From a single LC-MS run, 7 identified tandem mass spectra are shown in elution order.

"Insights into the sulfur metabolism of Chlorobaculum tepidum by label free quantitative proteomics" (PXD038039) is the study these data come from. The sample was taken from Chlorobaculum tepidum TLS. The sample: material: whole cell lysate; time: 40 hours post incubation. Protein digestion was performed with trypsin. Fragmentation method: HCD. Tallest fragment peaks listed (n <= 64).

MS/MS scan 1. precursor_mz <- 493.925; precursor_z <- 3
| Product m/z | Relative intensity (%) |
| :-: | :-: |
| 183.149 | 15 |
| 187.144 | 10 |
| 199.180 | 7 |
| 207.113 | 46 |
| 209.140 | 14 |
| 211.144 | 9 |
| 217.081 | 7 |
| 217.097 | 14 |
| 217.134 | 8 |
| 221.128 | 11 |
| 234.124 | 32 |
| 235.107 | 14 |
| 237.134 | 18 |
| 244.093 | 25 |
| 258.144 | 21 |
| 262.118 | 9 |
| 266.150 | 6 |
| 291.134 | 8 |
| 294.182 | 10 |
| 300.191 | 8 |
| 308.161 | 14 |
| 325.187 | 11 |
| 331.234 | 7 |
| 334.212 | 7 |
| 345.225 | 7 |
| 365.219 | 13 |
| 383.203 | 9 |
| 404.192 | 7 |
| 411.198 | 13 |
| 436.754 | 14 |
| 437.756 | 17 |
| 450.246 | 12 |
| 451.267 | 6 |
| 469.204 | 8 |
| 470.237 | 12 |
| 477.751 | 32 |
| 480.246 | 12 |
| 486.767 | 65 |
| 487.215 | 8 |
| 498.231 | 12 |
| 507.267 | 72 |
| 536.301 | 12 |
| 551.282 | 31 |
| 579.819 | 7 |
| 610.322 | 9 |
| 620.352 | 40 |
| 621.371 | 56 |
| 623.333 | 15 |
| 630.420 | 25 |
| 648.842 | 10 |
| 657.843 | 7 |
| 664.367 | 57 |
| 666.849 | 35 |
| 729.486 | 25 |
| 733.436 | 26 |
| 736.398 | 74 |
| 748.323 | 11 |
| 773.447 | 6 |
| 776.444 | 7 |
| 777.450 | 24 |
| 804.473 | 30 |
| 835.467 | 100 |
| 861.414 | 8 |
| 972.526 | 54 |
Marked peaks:
mz,ion
451.27,y3 +LYR
621.37,y5 +GL
736.40,y6 +D
835.47,y7 +V
972.53,y8 +H
486.77,y8²⁺
536.30,y9²⁺ +V
579.82,y10²⁺ +S
623.33,y11²⁺ +S
666.85,y12²⁺ +S
235.11,b2 +FS
657.84,y12-H2O²⁺
217.10,b2-H2O
207.11,a2
411.20,int(SSVH)
Interpretation: FSSSVHVDGLLYR, 99%
Chemical formula: C67H102N18O20 | Bonds covered: 9 of 12
Probably mixed in: NFGDDKAIIGGFAR (3+, m/z 494.26): b2 262.12, y4 450.25, y5 507.27, y6 620.35, y7 733.44, b7 748.32, y8 804.47, b8 861.41

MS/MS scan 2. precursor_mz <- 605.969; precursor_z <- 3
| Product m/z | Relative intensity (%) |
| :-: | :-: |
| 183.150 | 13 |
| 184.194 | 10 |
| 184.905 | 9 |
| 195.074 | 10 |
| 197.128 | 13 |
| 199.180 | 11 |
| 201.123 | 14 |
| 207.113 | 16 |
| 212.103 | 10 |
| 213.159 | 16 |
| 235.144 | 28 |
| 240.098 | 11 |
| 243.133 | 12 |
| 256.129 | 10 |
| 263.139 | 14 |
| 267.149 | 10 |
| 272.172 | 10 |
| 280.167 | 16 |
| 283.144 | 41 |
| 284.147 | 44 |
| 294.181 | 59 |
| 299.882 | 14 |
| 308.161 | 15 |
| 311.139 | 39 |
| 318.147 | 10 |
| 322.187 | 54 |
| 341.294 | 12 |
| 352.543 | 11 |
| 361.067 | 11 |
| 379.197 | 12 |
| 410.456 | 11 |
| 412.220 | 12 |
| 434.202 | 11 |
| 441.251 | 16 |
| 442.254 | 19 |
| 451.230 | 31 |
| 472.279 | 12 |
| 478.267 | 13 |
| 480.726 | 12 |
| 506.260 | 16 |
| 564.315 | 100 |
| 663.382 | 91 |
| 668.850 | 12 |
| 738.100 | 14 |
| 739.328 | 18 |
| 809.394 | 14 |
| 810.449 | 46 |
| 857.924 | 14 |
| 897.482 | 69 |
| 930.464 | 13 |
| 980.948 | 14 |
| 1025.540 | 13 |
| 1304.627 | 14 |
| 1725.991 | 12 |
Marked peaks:
mz,ion
322.19,y2 +FR
451.23,y3 +E
564.32,y4 +L
663.38,y5 +V
810.45,y6 +F
897.48,y7 +S
1025.54,y8 +Q
809.39,y13²⁺
857.92,y14²⁺ +P
256.13,b3 +TPG
434.20,y3-NH3
412.22,int(PGEK)
Interpretation: TPGEKDYQSFVLEFR, 99%
Chemical formula: C83H122N20O26 | Bonds covered: 10 of 14

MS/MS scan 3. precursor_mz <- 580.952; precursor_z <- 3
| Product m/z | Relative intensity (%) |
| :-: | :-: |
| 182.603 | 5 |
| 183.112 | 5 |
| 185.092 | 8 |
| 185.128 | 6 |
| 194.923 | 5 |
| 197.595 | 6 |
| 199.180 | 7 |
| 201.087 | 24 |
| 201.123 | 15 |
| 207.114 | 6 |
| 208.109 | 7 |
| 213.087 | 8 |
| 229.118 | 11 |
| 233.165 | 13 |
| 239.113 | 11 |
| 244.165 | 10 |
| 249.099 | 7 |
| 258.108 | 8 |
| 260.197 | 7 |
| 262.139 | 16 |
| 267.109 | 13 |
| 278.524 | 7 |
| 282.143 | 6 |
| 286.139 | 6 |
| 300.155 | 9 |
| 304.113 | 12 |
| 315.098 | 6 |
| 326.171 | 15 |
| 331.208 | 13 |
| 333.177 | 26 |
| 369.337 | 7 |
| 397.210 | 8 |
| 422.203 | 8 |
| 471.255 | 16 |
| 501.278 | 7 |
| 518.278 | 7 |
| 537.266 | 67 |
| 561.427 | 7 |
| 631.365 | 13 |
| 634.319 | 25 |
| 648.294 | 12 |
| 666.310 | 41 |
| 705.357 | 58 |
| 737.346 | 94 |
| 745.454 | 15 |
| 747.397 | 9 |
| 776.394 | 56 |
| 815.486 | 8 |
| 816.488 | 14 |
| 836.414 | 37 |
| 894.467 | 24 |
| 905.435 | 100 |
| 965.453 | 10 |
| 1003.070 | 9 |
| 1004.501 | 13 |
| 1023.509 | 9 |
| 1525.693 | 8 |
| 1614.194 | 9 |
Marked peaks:
mz,ion
262.14,y2 +DK
333.18,y3 +A
537.27,y5 +GF
666.31,y6 +E
737.35,y7 +A
836.41,y8 +V
965.45,y9 +E
471.26,b5
634.32,b6 +Y
705.36,b7 +A
776.39,b8 +A
905.44,b9 +E
1004.50,b10 +V
648.29,y6-H2O
201.09,int(AE)
201.12,int(LD-CO)
229.12,int(LD)
258.11,int(AEG)
282.14,int(AEV-H2O)
286.14,int(GLD)
300.16,int(AEV)
Interpretation: KGGLDYAAEVAEGFADK, 99%
Chemical formula: C77H117N19O27 | Bonds covered: 10 of 16

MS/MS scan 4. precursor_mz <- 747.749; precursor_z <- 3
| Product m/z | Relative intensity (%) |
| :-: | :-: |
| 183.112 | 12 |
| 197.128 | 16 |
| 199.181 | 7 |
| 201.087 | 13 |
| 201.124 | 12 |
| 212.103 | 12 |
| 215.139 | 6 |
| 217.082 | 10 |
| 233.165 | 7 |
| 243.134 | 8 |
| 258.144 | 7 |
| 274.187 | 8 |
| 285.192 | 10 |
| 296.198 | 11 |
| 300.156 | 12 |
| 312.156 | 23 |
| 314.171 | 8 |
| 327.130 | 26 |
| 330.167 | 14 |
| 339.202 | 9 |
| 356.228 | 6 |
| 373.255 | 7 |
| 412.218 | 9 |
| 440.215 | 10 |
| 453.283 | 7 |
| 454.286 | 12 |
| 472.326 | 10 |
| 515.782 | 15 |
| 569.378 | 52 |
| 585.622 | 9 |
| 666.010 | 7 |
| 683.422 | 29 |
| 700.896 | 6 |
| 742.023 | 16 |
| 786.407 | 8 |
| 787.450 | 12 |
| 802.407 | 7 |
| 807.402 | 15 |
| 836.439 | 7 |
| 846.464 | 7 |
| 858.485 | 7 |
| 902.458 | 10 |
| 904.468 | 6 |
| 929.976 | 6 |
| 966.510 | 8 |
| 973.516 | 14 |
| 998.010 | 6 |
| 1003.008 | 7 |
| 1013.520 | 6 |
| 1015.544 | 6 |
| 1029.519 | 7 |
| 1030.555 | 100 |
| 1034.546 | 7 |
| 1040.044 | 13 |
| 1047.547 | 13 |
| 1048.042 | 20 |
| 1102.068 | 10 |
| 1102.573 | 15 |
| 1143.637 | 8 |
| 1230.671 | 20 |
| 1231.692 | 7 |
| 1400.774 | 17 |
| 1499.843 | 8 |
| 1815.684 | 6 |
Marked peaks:
mz,ion
846.46,y7
1030.56,y9 +PS
515.78,y9²⁺
1143.64,y10 +I
1230.67,y11 +S
1400.77,y13 +GL
700.90,y13²⁺
1499.84,y14 +V
201.12,b2 +LS
330.17,b3 +E
1013.52,y9-NH3
183.11,b2-H2O
312.16,b3-H2O
258.14,int(GLS)
300.16,int(AEV)
314.17,int(ELA)
Interpretation: LSELAEVVGLSIPSVSERLDK, 90%
Chemical formula: C98H169N25O34 | Bonds covered: 8 of 20
Probably mixed in: TRPELAM[Oxidation]VDSDKGITNLHVPNDIIIDASMPVVVR (5+, m/z 747.19): y2 274.19, y3 373.26, y4 472.33, y5 569.38, y7 787.45, y8 858.49, y9 973.52

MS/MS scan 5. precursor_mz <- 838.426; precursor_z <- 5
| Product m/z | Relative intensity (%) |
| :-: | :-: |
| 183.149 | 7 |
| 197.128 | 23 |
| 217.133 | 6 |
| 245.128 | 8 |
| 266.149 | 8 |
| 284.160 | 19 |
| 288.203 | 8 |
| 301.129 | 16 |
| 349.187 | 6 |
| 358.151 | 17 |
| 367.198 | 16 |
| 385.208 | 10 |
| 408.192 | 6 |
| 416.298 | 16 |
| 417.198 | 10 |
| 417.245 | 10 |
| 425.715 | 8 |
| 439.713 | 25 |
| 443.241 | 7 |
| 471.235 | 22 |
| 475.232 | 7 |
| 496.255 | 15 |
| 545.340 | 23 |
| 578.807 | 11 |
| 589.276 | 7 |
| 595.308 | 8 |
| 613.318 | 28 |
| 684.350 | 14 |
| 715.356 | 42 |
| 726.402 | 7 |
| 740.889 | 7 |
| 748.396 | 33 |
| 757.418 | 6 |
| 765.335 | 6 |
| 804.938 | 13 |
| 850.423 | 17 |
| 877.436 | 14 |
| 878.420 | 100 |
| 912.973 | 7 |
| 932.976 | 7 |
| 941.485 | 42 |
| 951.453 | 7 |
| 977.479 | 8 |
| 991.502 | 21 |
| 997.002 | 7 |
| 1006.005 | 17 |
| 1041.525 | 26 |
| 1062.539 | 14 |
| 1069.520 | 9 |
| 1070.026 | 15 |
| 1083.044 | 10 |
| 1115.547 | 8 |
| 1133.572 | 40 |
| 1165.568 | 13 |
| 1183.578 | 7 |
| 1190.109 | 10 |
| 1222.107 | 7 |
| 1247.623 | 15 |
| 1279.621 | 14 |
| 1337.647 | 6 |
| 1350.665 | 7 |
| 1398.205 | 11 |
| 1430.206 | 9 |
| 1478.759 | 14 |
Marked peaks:
mz,ion
416.30,y3 +LRK
545.34,y4 +E
757.42,y6 +PD
578.81,y9²⁺ +ERN
748.40,y12²⁺ +PIE
804.94,y13²⁺ +I
912.97,y15²⁺ +SE
941.49,y16²⁺ +G
1006.01,y17²⁺ +E
1041.53,y18²⁺ +A
1165.57,y20²⁺ +TM[Oxidation]
1222.11,y21²⁺ +I
1279.62,y22²⁺ +D
1430.21,y25²⁺ +STI
301.13,b2 +YH
358.15,b3 +G
471.24,b4 +L
715.36,b6 +PF
878.42,b7 +Y
439.71,b7²⁺
991.50,b8 +I
496.26,b8²⁺
1062.54,b9 +A
1133.57,b10 +A
1478.76,y12-NH3
932.98,y16-NH3²⁺
997.00,y17-H2O²⁺
1190.11,y21-CH4SO²⁺
1247.62,y22-CH4SO²⁺
1398.21,y25-CH4SO²⁺
443.24,a4
850.42,a7
197.13,int(PV)
217.13,int(PF-CO)
245.13,int(PF)
266.15,int(PVS-H2O)
284.16,int(PVS)
385.21,int(PVST)
408.19,int(PFY)
417.20,int(STID)
613.32,int(PVSTID)
Interpretation: YHGLPFYIAAPVSTIDITM[Oxidation]AEGSEIPIEERNPDELRK, 99%
Chemical formula: C187H291N47O60S | Bonds covered: 22 of 36

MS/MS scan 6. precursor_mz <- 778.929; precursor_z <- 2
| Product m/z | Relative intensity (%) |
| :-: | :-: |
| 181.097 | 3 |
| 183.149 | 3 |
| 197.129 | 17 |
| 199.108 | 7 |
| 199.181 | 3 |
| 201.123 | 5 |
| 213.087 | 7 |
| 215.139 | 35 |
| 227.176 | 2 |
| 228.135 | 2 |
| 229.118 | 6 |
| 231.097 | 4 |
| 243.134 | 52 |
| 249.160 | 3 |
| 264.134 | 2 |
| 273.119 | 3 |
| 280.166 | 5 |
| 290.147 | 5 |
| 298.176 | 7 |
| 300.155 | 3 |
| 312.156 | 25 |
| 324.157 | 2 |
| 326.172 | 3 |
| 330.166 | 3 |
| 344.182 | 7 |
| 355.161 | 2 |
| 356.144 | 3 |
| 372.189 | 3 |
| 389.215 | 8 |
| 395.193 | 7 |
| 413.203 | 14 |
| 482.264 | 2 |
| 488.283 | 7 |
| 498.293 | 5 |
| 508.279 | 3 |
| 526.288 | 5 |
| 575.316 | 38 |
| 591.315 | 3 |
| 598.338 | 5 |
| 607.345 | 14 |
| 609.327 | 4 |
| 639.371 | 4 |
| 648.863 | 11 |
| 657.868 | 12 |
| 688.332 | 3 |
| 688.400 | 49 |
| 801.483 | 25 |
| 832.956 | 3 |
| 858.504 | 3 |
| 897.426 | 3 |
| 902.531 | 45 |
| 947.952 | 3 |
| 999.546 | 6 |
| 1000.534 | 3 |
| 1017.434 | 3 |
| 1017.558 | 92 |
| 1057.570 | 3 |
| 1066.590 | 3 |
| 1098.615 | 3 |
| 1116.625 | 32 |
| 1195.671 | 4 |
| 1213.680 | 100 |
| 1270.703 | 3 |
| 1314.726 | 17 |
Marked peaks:
mz,ion
290.15,y2 +DR
389.22,y3 +V
488.28,y4 +V
575.32,y5 +S
688.40,y6 +L
801.48,y7 +L
902.53,y8 +T
1017.56,y9 +D
1116.63,y10 +V
1213.68,y11 +P
607.35,y11²⁺
1314.73,y12 +T
657.87,y12²⁺
243.13,b2 +LE
344.18,b3 +T
273.12,y2-NH3
372.19,y3-NH3
999.55,y9-H2O
1000.53,y9-NH3
1098.62,y10-H2O
1195.67,y11-H2O
598.34,y11-H2O²⁺
648.86,y12-H2O²⁺
326.17,b3-H2O
215.14,a2
181.10,int(TP-H2O)
197.13,int(PV)
199.11,int(TP)
199.18,int(LL-CO)
201.12,int(LS)
213.09,int(ET-H2O)
227.18,int(LL)
231.10,int(ET)
280.17,int(TPV-H2O)
298.18,int(TPV)
312.16,int(PVD)
330.17,int(DTL)
413.20,int(TPVD)
526.29,int(PVDTL)
639.37,int(PVDTLL)
Interpretation: LETPVDTLLSVVDR, 99%
Chemical formula: C68H117N17O24 | Bonds covered: 11 of 13

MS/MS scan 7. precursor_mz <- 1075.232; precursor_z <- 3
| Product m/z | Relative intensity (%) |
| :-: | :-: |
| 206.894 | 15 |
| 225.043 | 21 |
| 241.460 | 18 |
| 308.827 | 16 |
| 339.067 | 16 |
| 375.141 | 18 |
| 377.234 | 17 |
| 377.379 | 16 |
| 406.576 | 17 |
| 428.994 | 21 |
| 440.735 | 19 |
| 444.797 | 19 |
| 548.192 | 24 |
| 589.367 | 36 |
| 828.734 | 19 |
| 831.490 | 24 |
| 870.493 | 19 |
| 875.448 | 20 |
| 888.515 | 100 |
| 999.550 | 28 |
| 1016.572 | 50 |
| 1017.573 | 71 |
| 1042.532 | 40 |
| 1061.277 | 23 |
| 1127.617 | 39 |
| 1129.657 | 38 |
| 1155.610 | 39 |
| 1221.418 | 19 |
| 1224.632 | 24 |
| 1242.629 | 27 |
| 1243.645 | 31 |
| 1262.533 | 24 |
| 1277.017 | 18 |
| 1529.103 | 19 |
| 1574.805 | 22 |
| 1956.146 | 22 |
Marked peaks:
mz,ion
589.37,y5
831.49,y7 +LE
888.52,y8 +G
1016.57,y9 +Q
1129.66,y10 +L
1042.53,b10
1155.61,b11 +I
999.55,y9-NH3
1224.63,b12-H2O
1127.62,a11
Interpretation: VEGLRDFGPAISPFNSFM[Oxidation]LLQGLETLSLR, 90%
Chemical formula: C146H231N37O43S | Bonds covered: 7 of 28